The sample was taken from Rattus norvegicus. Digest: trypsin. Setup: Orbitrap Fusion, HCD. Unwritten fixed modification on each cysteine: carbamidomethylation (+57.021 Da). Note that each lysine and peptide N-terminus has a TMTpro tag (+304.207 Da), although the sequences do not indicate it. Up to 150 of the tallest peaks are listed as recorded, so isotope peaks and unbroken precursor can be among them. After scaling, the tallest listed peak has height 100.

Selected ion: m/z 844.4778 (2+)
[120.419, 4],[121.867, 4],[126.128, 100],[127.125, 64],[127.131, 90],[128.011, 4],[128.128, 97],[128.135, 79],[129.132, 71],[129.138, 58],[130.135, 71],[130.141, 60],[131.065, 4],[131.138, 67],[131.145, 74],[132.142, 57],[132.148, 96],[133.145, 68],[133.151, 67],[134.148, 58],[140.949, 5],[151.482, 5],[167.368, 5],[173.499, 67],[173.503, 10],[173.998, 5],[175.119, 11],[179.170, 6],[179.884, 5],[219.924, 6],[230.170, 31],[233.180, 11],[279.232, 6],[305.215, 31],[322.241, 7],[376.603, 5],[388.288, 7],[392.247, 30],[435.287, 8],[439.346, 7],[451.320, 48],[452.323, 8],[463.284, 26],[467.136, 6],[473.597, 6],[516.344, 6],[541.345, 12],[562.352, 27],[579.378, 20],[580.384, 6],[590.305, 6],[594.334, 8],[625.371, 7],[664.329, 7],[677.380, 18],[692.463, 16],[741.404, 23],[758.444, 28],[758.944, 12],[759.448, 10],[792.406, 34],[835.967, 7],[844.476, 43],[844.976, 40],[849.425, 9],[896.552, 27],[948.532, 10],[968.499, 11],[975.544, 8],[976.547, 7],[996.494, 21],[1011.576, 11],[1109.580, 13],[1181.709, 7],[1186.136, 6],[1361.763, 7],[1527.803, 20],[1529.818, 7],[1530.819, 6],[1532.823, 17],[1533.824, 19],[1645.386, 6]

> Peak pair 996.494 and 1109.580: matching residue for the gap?
It works out to 113.086, which fits leucine or isoleucine (L/I) (residue mass 113.084).

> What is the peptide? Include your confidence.
- SAVDDGFLQK | 99%

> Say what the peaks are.
ion	m/z
tag reporter	126.128
tag reporter	127.125
tag reporter	127.131
tag reporter	128.128
tag reporter	128.135
tag reporter	129.132
tag reporter	129.138
tag reporter	130.135
tag reporter	130.141
tag reporter	131.138
tag reporter	131.145
tag reporter	132.142
tag reporter	132.148
tag reporter	133.145
tag reporter	133.151
tag reporter	134.148
whole tag	305.215
b1	392.247
a2	435.287
y1	451.320
y1 iso1	452.323
b2	463.284
b3	562.352
y2	579.378
y2 iso1	580.384
b4	677.380
y3	692.463
b5	792.406
precursor-NH3^2+	835.967
precursor^2+	844.476
precursor^2+ iso1	844.976
b6	849.425
y5	896.552
a7	968.499
b7	996.494
y6	1011.576
b8	1109.580

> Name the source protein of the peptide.
Dopamine beta-hydroxylase (Dbh, Q05754), residues 508 to 517.

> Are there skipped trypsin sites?
No.

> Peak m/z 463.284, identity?
At m/z 463.284 the ion is b2, which denotes the first 2 residues (SA), charge 1+.

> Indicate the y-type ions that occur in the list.
y1, y2, y3, y5 and y6.